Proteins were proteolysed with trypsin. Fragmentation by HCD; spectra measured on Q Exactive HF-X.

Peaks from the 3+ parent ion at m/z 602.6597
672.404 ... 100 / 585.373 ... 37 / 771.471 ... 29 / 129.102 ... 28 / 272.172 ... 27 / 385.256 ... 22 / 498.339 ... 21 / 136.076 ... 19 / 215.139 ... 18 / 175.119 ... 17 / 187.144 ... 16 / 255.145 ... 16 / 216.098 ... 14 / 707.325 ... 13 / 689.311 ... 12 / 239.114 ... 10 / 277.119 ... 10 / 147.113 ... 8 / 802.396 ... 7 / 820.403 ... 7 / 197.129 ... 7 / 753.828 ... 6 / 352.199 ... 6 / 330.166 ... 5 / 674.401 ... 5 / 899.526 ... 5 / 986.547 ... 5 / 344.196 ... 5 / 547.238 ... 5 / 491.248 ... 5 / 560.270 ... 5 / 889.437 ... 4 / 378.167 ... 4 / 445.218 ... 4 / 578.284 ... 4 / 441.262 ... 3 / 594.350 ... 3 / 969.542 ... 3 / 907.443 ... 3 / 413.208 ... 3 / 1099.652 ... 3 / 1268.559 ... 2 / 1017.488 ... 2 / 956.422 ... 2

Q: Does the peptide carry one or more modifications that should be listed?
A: No reportable modification.

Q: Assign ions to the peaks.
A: 175.119 (y1), 187.144 (a2), 197.129 (b2-H2O), 215.139 (b2), 216.098 (internal-SQ), 255.145 (y2-NH3), 272.172 (y2), 277.119 (internal-FE), 330.166 (internal-SEL), 344.196 (b3-H2O), 378.167 (internal-TFE), 385.256 (y3), 441.262 (y8-H2O++), 491.248 (b4), 498.339 (y4), 560.270 (b5-H2O), 578.284 (b5), 585.373 (y5), 672.404 (y6), 689.311 (b6-H2O), 707.325 (b6), 771.471 (y7), 802.396 (b7-H2O), 820.403 (b7), 889.437 (b8-H2O), 899.526 (y8), 907.443 (b8), 969.542 (y9-NH3), 1017.488 (b9-H2O), 1099.652 (y10)

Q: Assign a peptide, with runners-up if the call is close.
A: LTFESELSQVSSIIPR
Certainty: very high, 99%
Also possible: none

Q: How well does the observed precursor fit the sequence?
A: Compared with the calculated m/z (602.6596), the error amounts to +0.1 ppm.